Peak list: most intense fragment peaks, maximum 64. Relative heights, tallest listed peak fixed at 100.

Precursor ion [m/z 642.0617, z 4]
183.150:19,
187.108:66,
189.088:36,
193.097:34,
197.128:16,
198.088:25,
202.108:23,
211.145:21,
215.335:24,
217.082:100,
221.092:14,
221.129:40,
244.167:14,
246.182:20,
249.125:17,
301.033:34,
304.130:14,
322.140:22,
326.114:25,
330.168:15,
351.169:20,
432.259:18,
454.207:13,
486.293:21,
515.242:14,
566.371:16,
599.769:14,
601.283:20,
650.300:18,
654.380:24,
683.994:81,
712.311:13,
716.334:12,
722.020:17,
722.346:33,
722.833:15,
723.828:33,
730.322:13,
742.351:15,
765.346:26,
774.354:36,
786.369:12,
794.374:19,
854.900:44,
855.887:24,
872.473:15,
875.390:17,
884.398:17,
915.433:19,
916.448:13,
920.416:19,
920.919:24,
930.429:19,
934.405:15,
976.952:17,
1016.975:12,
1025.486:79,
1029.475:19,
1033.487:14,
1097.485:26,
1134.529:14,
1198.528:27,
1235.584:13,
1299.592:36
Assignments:
- y2, 326.114
- y3, 454.207
- y4, 601.283
- y5, 730.322
- y7, 915.433
- y8, 1029.475
- y8(2+), 515.242
- y11(2+), 722.346
- y12(2+), 786.369
- y13(2+), 854.900
- y14(2+), 920.416
- y15(2+), 976.952
- y16(2+), 1025.486
- y16(3+), 683.994
- b2, 187.108
- y5-H2O, 712.311
- y16-NH3(2+), 1016.975
- int. SEL, 330.168
- y14(2+)+i, 920.919
Likeliest peptide: SVSELPIMHQDWLNGKEFKC[+47.9847]R 0.90
Theoretical neutral mass: 2564.2152 Da
Precursor mass error: +1.0 ppm
Matched intensity: 34%
Backbone bonds with an ion: 13 of 20
Neutral mass: 2564.218 Da

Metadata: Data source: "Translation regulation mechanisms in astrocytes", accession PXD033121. The sample comes from Mus musculus. Digestion protease: trypsin. Mass spectrometer Q Exactive HF, fragmentation HCD.